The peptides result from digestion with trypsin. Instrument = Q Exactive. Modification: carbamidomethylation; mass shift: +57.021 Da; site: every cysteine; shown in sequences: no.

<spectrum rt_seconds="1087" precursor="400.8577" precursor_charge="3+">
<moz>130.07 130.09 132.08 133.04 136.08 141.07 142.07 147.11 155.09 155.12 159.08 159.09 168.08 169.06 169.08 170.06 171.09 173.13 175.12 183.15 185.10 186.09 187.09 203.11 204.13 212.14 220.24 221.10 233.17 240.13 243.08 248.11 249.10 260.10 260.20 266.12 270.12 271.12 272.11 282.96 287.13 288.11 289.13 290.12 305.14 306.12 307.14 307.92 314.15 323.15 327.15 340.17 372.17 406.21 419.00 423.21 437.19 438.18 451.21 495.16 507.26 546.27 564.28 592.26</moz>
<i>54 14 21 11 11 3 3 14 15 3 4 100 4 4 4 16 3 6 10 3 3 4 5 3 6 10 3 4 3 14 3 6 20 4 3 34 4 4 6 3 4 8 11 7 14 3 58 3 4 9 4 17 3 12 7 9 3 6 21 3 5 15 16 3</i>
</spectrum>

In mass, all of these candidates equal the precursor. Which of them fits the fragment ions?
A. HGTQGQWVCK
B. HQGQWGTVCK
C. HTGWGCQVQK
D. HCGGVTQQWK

B; HQGQWGTVCK. Matched ions (b and y): 4 for A, 8 for B, 2 for C and 1 for D.

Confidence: 99%
What each peak is:
* 130.09 = y1-17
* 133.04 = C(cam) immonium
* 141.07 = internal GT-18
* 147.11 = y1
* 159.08 = internal GT
* 159.09 = W immonium
* 186.09 = internal QG
* 248.11 = b2-18
* 249.10 = b2-17
* 260.10 = internal VC
* 266.12 = b2
* 289.13 = y2-18
* 290.12 = y2-17
* 305.14 = b3-18
* 306.12 = b3-17
* 307.14 = y2
* 314.15 = internal QGQ
* 323.15 = b3
* 406.21 = y3
* 423.21 = a4
* 451.21 = b4
* 507.26 = y4
* 546.27 = y5-18
* 564.28 = y5